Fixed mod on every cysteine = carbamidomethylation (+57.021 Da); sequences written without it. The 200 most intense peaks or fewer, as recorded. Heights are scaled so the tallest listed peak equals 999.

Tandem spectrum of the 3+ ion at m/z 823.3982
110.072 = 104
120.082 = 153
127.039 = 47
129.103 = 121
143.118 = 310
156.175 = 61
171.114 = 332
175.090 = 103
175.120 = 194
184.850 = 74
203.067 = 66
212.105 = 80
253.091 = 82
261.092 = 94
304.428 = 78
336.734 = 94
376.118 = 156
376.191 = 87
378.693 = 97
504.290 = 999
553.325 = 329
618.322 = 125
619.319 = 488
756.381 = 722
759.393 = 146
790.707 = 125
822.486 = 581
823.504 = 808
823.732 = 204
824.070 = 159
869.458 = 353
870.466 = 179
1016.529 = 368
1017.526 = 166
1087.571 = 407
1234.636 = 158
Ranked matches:
#1 VAMEDYKDNPAFAFLHDKNSR (near certain)
Mods: none
Formula: C109H162N30O34S
Error: +5.6 ppm
Bond coverage: 10 of 20
From protein: SURP and G-patch domain-containing protein 1 (SUGP1, Q8IWZ8)
Taxon: Homo sapiens
Residues the ladder does not order: V1-A2, M3-A11, N19-S20
Peak labels: y(1) (175.12), y(3) (376.19), y(4) (504.29), y(5) (619.32), y(6) (756.38), y(6)++ (378.69), y(7) (869.46), y(8) (1016.53), y(9) (1087.57), y(10) (1234.64), b(2) (171.11), a(2) (143.12), NP internal (212.11), ME internal (261.09), MED internal (376.12), immonium H (110.07), immonium F (120.08), y(7) isotope (870.47), y(8) isotope (1017.53)

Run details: Origin (species): Homo sapiens. Digestion protease: trypsin. Which fragmentation method? HCD.